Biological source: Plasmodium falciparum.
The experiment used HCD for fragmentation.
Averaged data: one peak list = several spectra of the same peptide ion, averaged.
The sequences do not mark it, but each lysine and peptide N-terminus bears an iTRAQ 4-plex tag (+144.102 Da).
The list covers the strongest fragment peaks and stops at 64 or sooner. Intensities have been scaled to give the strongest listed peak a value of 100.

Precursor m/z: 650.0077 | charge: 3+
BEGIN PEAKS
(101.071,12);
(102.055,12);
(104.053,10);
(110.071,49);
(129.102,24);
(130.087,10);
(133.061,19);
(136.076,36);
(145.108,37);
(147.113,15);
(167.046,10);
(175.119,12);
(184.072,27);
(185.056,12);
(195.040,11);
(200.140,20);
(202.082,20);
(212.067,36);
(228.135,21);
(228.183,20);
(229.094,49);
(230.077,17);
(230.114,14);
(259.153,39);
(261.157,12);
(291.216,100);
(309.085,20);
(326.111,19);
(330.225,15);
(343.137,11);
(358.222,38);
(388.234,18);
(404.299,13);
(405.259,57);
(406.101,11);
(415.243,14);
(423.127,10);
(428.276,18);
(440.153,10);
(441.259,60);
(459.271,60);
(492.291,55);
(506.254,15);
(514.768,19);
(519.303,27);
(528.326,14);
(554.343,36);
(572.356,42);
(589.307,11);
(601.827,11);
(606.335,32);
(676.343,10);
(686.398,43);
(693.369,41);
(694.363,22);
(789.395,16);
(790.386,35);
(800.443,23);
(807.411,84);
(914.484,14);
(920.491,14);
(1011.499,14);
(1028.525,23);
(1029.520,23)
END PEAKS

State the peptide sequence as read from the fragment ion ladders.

The precursor m/z of 650.0077 at charge 3+ translates to a neutral mass of 1947.001 Da.

y ladder, starting at 19.018 for water plus a proton, read from the C-terminus:
y1 291.216: +272.198 = K(+144.10)
y2 405.259: +114.043 = N
y3 492.291: +87.032 = S
y4 606.335: +114.044 = N
y5 693.369: +87.034 = S
y6 807.411: +114.042 = N
y7 920.491: +113.080 = L/I
What is left from the last y ion to MH+: 1027.52 = unidentified residues

b ladder from the N-terminus, baseline proton = 1.007:
b1 259.153: +258.146 = N with the terminal +144.10
b2 358.222: +99.069 = V
b3 459.271: +101.049 = T
b4 572.356: +113.085 = L/I
b5 686.398: +114.042 = N
b6 800.443: +114.045 = N
b7 914.484: +114.041 = N
b8 1028.525: +114.041 = N

The matched peptide is NVTINNNNINSNSNK, calculated mass 1947.001 Da. Caveat: nothing in these steps tells L from I.

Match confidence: secure
Peak labels: tag ion = 145.108 | int. NS-H2O = 184.072 | int. IN-CO = 200.140 | int. NS = 202.082 | int. IN = 228.135 | int. NN = 229.094 | b1 = 259.153 | y1 = 291.216 | a2 = 330.225 | int. NNN = 343.137 | b2 = 358.222 | y2-NH3 = 388.234 | y2 = 405.259 | b3-H2O = 441.259 | b3 = 459.271 | y3 = 492.291 | b4-H2O = 554.343 | b4 = 572.356 | y4-NH3 = 589.307 | y4 = 606.335 | y5-NH3 = 676.343 | b5 = 686.398 | y5 = 693.369 | y5 13C = 694.363 | y6-H2O = 789.395 | y6-NH3 = 790.386 | b6 = 800.443 | y6 = 807.411 | b7 = 914.484 | y7 = 920.491 | b8-NH3 = 1011.499 | b8 = 1028.525 | b8 13C = 1029.520